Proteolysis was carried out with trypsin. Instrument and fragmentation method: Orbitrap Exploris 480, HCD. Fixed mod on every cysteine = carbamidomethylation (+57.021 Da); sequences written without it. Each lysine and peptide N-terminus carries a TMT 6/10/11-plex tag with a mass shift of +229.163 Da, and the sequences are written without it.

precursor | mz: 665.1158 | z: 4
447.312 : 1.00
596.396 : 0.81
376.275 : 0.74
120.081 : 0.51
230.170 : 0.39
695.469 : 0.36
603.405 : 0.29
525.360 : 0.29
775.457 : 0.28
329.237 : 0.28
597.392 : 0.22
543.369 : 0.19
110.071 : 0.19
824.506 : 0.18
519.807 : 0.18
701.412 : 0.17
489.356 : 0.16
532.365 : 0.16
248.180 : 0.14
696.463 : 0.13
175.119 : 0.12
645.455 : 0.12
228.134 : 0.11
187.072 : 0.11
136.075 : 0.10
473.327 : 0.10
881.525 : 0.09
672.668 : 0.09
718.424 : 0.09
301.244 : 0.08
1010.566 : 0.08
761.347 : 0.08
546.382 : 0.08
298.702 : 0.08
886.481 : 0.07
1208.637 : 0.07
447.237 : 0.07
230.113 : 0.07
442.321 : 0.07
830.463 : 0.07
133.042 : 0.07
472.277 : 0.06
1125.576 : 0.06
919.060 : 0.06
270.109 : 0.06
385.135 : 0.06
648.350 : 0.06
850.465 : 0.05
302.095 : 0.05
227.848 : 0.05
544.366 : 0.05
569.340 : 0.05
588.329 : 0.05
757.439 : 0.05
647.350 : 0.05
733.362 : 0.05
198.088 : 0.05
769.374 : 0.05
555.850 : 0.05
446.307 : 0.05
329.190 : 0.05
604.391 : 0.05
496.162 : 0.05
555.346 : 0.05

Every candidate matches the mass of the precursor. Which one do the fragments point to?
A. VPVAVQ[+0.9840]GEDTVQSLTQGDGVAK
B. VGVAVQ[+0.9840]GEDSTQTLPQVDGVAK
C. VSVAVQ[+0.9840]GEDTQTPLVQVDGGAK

VPVAVQ[+0.9840]GEDTVQSLTQGDGVAK, option A. Count of matched b and y ions: 13 for A, 6 for B and 4 for C.

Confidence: 0.99
Identified fragments:
| m/z | ion |
|---|---|
| 187.072 | int(Q[+0.9840]G) |
| 228.134 | int(VQ) |
| 230.113 | int(TQ) |
| 230.170 | intact tag |
| 301.244 | a1 |
| 302.095 | int(GED) |
| 329.237 | b1 |
| 376.275 | y1 |
| 447.312 | y2 |
| 525.360 | b3 |
| 546.382 | y3 |
| 596.396 | b4 |
| 603.405 | y4 |
| 695.469 | b5 |
| 701.412 | y5-NH3 |
| 718.424 | y5 |
| 757.439 | y6-H2O |
| 775.457 | y6 |
| 824.506 | b6 |
| 881.525 | b7 |
| 886.481 | y7-NH3 |
| 1010.566 | b8 |
| 1208.637 | b10-H2O |